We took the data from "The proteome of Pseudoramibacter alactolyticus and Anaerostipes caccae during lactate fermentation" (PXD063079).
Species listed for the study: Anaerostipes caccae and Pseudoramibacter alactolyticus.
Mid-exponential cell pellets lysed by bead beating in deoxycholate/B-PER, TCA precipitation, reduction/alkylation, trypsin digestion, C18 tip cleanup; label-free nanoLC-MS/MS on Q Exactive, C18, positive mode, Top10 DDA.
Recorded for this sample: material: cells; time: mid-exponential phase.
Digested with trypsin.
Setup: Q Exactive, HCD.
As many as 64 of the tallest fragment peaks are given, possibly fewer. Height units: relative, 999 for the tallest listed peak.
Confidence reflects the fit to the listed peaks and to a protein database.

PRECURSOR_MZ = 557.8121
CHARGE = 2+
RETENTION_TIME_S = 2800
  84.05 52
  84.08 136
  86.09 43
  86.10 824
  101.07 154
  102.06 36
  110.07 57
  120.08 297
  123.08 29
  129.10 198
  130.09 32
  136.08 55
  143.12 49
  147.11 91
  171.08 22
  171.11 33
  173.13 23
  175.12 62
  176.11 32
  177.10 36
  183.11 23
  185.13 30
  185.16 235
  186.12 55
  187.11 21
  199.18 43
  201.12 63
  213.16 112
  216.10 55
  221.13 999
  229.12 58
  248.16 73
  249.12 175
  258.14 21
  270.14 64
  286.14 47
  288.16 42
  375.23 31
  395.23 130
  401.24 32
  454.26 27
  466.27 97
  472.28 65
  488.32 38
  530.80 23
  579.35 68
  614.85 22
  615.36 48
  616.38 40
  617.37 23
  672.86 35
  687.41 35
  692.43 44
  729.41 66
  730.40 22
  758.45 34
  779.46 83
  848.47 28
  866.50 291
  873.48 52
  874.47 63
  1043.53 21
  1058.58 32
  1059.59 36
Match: TFSSLLAFTK 0.99
Modified residues: none
Molecular formula: C53H83N11O15
Mass error: +2.4 ppm
Explained intensity: 65%
Observed mass: 1113.610 Da
Order not shown by the fragments: T1-F2
Marked peaks:
y1+	147.11
y2+	248.16
y3+	395.23
y4+	466.27
y5+	579.35
y6+	692.43
y7+	779.46
y8+	866.50
b2+	249.12
y1-H2O+	129.10
y1-NH3+	130.09
y8-H2O+	848.47
a2+	221.13
internal-SL-CO	173.13
internal-SL-H2O	183.11
internal-LA	185.13
internal-SL	201.12
internal-SSL-H2O	270.14
internal-SSL	288.16
imm(K-NH3)	84.08
imm(L/I)	86.10
imm(F)	120.08